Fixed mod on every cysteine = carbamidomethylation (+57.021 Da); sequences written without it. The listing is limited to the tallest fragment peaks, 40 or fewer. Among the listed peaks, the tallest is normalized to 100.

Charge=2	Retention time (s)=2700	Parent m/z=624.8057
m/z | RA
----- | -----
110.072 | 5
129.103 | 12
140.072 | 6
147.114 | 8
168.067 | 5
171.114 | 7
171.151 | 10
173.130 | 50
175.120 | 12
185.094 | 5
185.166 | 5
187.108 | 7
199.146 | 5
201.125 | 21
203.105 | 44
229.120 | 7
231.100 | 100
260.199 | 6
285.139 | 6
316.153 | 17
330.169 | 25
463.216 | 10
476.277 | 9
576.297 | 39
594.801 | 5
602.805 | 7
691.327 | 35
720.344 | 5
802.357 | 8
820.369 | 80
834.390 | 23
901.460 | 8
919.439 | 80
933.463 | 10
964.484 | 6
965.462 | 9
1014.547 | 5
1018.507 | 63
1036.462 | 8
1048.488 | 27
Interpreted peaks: y1 +R (175.120), y3 +CQ (463.216), y4 +L (576.297), y5 +D (691.327), y6 +E (820.369), y7 +V (919.439), y8 +V (1018.507), b2 +TE (231.100), b3 +V (330.169), y6-H2O (802.357), a2 (203.105), internal VV-CO (171.151), internal VV (199.146), internal EV-CO (201.125), internal EV (229.120)
What it could be:
1. TEVVEDLCQR (high)
Mods: only the fixed ones
Theoretical neutral mass: 1247.5816 Da
Intensity explained: 67%
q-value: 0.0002
Stretches of unproven order: T1-E2, C8-Q9

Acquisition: Enzyme: trypsin. Acquired on Orbitrap Fusion Lumos with HCD.